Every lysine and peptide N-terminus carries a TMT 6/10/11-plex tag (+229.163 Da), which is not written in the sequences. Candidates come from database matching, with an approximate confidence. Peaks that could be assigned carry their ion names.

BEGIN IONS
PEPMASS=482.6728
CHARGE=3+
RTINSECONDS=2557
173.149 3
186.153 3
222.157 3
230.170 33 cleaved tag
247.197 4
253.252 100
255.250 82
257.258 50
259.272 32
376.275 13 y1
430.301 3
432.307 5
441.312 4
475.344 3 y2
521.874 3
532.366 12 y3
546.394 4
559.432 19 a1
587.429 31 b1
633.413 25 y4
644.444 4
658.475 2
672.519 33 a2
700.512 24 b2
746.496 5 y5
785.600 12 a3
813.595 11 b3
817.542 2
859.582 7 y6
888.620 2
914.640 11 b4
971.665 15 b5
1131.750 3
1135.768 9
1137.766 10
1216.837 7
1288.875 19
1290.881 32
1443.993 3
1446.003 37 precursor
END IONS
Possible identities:
#1 KLITGVK (prob. 0.99)
Bond coverage: 6 of 6
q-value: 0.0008
Precursor neutral mass: 1444.997 Da
Order not shown by the fragments: none

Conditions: The sample was sourced from Lathyrus oleraceus subsp. oleraceus. Experimental condition: material: seed protein isolate. Digestion: trypsin. MS used: Q Exactive.